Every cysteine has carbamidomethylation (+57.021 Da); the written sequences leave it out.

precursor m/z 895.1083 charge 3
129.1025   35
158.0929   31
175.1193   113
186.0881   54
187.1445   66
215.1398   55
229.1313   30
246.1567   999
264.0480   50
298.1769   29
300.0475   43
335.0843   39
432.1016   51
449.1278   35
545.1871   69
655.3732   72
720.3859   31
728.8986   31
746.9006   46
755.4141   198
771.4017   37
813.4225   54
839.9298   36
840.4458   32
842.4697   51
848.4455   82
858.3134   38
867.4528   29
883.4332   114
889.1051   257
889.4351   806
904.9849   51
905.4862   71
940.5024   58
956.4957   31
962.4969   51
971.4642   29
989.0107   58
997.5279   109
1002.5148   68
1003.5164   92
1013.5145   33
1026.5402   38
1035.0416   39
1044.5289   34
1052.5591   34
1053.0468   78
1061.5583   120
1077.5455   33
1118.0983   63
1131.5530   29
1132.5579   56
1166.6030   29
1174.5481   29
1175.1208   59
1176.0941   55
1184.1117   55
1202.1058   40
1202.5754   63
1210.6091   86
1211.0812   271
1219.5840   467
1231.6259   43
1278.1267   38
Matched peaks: no ion series assigned
Proposed peptide: no peptide assigned

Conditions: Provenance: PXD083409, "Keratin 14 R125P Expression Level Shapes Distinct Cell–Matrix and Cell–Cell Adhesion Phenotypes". The sample comes from Homo sapiens. Recorded for this sample: material: integrin adhesion complexes from keratinocytes; time: 72 h culture; extract: DTBP-crosslinked integrin adhesion complex isolation, in-gel trypsin digestion. The proteins were cleaved with trypsin. Mass spectrometer: Q Exactive HF.